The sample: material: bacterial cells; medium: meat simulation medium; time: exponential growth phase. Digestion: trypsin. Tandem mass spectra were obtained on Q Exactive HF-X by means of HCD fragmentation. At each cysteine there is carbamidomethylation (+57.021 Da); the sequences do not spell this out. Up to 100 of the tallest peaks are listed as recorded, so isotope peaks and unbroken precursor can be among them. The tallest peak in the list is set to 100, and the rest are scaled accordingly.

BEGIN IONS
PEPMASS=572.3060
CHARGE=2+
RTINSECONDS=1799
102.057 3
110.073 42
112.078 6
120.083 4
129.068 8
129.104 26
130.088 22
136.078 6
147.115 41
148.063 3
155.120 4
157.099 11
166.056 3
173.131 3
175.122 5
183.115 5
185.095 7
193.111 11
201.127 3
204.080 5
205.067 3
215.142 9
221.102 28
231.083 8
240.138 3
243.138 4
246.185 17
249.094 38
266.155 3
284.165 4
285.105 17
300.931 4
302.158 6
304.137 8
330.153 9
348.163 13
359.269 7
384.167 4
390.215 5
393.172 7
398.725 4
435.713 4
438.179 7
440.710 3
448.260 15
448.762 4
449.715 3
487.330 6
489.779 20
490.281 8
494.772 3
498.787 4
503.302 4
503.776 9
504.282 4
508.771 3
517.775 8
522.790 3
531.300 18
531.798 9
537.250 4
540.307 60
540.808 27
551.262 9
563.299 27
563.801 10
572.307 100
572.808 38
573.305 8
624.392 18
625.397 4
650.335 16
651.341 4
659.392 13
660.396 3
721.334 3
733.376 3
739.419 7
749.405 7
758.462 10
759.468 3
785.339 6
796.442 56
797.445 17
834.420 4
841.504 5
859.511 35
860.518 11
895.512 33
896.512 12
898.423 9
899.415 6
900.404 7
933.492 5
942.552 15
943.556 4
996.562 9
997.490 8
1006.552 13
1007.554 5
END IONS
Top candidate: HM[Oxidation]TVGVIGTGR (0.90)
Chemical formula: C47H82N16O15S; Calculated mass: 1142.5866 Da; Bond coverage: 7 of 10; Neutral mass: 1142.597 Da; Stretches of unproven order: G5-V6, G8-G10
Assignments: p²⁺ at 572.307 | p-CH4SO²⁺ at 540.307 | imm. H at 110.073 | p²⁺ iso1 at 572.808 | y9 at 859.511 | p-H2O²⁺ at 563.299 | p-CH4SO²⁺ iso1 at 540.808 | b2 at 285.105 | y10-CH4SO at 942.552 | y10 at 1006.552 | y7 at 659.392 | y9 iso1 at 860.518 | y8 at 758.462 | p-H2O²⁺ iso1 at 563.801 | y10²⁺ at 503.776 | p²⁺ iso2 at 573.305 | y9-H2O at 841.504 | y4 at 390.215 | y10 iso1 at 1007.554 | y1 at 175.122 | y5 at 503.302 | y10²⁺ iso1 at 504.282 | y10-CH4SO iso1 at 943.556 | y10-H2O²⁺ at 494.772 | y7 iso1 at 660.396 | y8 iso1 at 759.468